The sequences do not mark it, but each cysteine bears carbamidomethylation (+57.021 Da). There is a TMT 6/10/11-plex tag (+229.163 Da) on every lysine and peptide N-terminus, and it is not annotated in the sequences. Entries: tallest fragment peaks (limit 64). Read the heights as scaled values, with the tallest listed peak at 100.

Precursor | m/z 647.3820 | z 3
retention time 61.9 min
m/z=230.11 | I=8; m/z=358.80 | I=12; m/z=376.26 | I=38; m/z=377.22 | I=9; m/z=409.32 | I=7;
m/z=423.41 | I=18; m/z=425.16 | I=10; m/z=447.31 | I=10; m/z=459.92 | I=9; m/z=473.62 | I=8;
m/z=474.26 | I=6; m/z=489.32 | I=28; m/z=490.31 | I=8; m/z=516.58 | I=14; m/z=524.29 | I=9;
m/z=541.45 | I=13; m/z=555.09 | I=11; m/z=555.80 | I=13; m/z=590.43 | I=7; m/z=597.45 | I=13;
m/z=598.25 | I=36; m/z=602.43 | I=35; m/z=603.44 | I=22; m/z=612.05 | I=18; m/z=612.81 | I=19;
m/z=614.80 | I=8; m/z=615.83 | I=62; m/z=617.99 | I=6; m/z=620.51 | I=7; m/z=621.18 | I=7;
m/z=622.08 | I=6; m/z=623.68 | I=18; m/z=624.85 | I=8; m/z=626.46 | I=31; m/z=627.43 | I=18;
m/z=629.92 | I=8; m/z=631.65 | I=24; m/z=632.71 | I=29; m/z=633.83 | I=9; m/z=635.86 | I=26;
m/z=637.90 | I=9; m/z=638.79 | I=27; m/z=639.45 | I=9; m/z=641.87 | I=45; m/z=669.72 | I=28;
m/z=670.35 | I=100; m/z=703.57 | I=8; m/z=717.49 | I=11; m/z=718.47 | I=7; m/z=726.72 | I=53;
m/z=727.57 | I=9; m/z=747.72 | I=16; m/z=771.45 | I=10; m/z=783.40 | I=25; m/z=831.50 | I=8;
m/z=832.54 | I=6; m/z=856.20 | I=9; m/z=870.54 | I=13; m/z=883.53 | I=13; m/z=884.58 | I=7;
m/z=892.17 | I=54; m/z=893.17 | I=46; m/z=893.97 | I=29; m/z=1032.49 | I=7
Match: KEETYNDLIK (prob. 99%)
Modifications: only the fixed ones | Elemental formula: C79[13C]12H149N16[15N]3O26 | Mass error: +0.4 ppm | Intensity explained: 32% | Cleavages seen: 7 of 9 | Source protein: Potassium channel subfamily K member 5 (KCNK5, O95279) | Measured neutral mass: 1939.124 Da
Assigned peaks:
m/z=230.11 | I=8 | label=?; m/z=358.80 | I=12 | label=b2++; m/z=376.26 | I=38 | label=y1+; m/z=377.22 | I=9 | label=y1+ 13C; m/z=409.32 | I=7 | label=?;
m/z=423.41 | I=18 | label=b3++; m/z=425.16 | I=10 | label=?; m/z=447.31 | I=10 | label=?; m/z=459.92 | I=9 | label=?; m/z=473.62 | I=8 | label=?;
m/z=474.26 | I=6 | label=?; m/z=489.32 | I=28 | label=y2+; m/z=490.31 | I=8 | label=y2+ 13C; m/z=516.58 | I=14 | label=?; m/z=524.29 | I=9 | label=?;
m/z=541.45 | I=13 | label=?; m/z=555.09 | I=11 | label=?; m/z=555.80 | I=13 | label=b5++; m/z=590.43 | I=7 | label=?; m/z=597.45 | I=13 | label=?;
m/z=598.25 | I=36 | label=?; m/z=602.43 | I=35 | label=y3+; m/z=603.44 | I=22 | label=?; m/z=612.05 | I=18 | label=?; m/z=612.81 | I=19 | label=y8++ or b6++;
m/z=614.80 | I=8 | label=?; m/z=615.83 | I=62 | label=?; m/z=617.99 | I=6 | label=?; m/z=620.51 | I=7 | label=?; m/z=621.18 | I=7 | label=?;
m/z=622.08 | I=6 | label=?; m/z=623.68 | I=18 | label=?; m/z=624.85 | I=8 | label=?; m/z=626.46 | I=31 | label=?; m/z=627.43 | I=18 | label=?;
m/z=629.92 | I=8 | label=?; m/z=631.65 | I=24 | label=?; m/z=632.71 | I=29 | label=?; m/z=633.83 | I=9 | label=?; m/z=635.86 | I=26 | label=?;
m/z=637.90 | I=9 | label=?; m/z=638.79 | I=27 | label=?; m/z=639.45 | I=9 | label=?; m/z=641.87 | I=45 | label=?; m/z=669.72 | I=28 | label=?;
m/z=670.35 | I=100 | label=b7++; m/z=703.57 | I=8 | label=?; m/z=717.49 | I=11 | label=y4+; m/z=718.47 | I=7 | label=?; m/z=726.72 | I=53 | label=b8++;
m/z=727.57 | I=9 | label=?; m/z=747.72 | I=16 | label=?; m/z=771.45 | I=10 | label=?; m/z=783.40 | I=25 | label=b9++; m/z=831.50 | I=8 | label=y5+;
m/z=832.54 | I=6 | label=?; m/z=856.20 | I=9 | label=?; m/z=870.54 | I=13 | label=?; m/z=883.53 | I=13 | label=?; m/z=884.58 | I=7 | label=?;
m/z=892.17 | I=54 | label=?; m/z=893.17 | I=46 | label=?; m/z=893.97 | I=29 | label=?; m/z=1032.49 | I=7 | label=?

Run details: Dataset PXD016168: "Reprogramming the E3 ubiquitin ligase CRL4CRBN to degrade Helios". The biological material was derived from Homo sapiens. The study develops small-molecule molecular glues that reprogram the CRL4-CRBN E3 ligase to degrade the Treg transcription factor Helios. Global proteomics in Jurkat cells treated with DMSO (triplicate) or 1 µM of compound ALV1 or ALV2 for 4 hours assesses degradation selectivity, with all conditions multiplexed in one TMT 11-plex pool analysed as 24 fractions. Sample details: run type: fraction series; strain: Jurkat; material: cells; health: T-cell acute lymphoblastic leukemia cell line; time: 4 hours; tmt channels: vehicle (DMSO) x3, ALV1 1 µM, ALV2 1 µM; fraction: 6. Proteolytic enzyme: trypsin. The fragmentation method was CID, and the measurements were made on Orbitrap Fusion Lumos. Fragment masses are of low resolution, good to about 0.5 m/z.